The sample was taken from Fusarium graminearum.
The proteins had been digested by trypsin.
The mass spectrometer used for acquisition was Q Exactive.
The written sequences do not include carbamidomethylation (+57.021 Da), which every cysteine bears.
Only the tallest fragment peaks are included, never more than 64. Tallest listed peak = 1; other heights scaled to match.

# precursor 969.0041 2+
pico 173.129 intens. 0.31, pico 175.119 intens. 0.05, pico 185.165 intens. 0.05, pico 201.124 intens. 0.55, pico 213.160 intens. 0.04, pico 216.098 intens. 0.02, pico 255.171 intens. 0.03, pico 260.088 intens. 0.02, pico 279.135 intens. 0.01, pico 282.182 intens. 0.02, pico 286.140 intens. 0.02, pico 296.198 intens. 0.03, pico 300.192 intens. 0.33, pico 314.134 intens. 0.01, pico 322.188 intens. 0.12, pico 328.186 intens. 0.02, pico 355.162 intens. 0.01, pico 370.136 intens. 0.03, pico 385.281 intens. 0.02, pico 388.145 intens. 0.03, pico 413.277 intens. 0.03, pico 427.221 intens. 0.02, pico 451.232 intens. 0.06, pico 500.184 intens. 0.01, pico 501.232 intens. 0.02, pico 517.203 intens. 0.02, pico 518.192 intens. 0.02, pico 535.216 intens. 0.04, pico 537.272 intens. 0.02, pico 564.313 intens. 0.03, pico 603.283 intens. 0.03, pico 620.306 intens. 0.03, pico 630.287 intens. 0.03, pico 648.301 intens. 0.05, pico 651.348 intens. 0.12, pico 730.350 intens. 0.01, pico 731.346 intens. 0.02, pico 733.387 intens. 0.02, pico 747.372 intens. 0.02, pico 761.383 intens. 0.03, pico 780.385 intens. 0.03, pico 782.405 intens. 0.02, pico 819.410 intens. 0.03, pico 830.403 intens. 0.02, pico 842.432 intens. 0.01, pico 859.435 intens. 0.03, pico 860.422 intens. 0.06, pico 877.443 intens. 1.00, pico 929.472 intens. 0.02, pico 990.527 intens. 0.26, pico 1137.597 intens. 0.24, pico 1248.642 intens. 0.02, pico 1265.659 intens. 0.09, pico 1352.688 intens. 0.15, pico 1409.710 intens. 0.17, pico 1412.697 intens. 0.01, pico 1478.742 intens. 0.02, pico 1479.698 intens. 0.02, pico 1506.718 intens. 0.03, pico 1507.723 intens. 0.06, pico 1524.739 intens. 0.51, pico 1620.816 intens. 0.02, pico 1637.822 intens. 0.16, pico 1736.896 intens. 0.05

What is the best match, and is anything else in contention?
{"TVVLN[Deamidated]GSQFLPESLEFR": "very high"}

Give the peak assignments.
173.13 a2
175.12 y1
185.17 internal-VL-28
201.12 b2
213.16 internal-VL
216.10 internal-SQ
260.09 internal-N[Deamidated]GS
282.18 b3-18
286.14 internal-LN[Deamidated]G
300.19 b3
314.13 internal-PES
322.19 y2
328.19 internal-VLN[Deamidated]
385.28 a4
388.15 internal-N[Deamidated]GSQ
413.28 b4
427.22 internal-LPES
451.23 y3
564.31 y4
651.35 y5
780.39 y6
782.41 b8-18
819.41 y14(2+)
859.44 y7-18
860.42 y7-17
877.44 y7
929.47 b9-18
990.53 y8
1137.60 y9
1265.66 y10
1352.69 y11
1409.71 y12
1506.72 y13-18
1507.72 y13-17
1524.74 y13
1637.82 y14
1736.90 y15

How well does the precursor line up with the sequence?
Against the calculated m/z of 969.0044, the error is -0.3 ppm.

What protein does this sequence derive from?
Vacuolar protein sorting-associated protein 74 (FUG_LOCUS356339, A0A4U9FDY5, Gibberella zeae), residues 291 to 307.